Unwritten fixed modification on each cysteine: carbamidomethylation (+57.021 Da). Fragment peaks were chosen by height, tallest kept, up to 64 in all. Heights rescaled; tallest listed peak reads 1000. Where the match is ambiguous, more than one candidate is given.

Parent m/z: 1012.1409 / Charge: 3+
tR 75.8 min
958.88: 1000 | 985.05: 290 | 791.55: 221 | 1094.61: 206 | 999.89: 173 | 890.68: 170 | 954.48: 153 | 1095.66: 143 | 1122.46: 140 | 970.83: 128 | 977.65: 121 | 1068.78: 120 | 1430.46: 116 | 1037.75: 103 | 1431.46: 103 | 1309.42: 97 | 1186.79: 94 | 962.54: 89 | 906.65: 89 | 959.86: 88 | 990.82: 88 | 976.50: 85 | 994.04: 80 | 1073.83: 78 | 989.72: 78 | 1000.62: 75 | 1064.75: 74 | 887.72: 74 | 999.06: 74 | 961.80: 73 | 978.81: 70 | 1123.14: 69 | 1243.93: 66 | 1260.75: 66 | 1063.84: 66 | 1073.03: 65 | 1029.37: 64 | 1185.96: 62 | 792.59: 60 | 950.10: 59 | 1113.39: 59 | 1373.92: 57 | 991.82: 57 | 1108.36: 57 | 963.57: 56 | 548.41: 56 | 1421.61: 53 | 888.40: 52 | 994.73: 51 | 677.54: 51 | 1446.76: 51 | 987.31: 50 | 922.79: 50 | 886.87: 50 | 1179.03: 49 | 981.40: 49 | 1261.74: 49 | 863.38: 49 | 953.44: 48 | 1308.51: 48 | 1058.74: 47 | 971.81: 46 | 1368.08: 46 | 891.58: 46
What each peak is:
548.41: y4
677.54: y5 +E
791.55: y6 +N
890.68: y7 +V
1037.75: y8 +F
1094.61: y9 +G
887.72: y14 2+
1029.37: y17 2+ +PDA
1064.75: y18 2+ +A
1368.08: y23 2+
977.65: b8
1260.75: b11 +PDA
1446.76: b12 +W
970.83: b16 2+
1122.46: b19 2+ +GFV
1373.92: b23 2+
1430.46: b24 2+ +I
906.65: b7 or b15 2+
792.59: y6 M+1
891.58: y7 M+1
978.81: b8 M+1
1095.66: y9 M+1
1261.74: b11 M+1
Candidate peptides:
1) LWYTVDKAPDAWDYSQGFVNEEMIR isolated at M+1 (tentative)
2) LWYTVDKAPDAWDYSQ[Deamidated]GFVNEEMIR (doubtful)
Either deamidation, or the instrument picked a heavier isotope.

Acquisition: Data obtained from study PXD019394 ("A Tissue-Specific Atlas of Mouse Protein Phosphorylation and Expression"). Organism(s): Mus musculus. Experimental condition: run type: fraction series; material: brain; extract: whole proteome, in-gel tryptic digest; fraction: 10. Protease used: trypsin. How were the spectra acquired? On LTQ Orbitrap, using CID. MS2 resolution: low (0.5 m/z tolerance).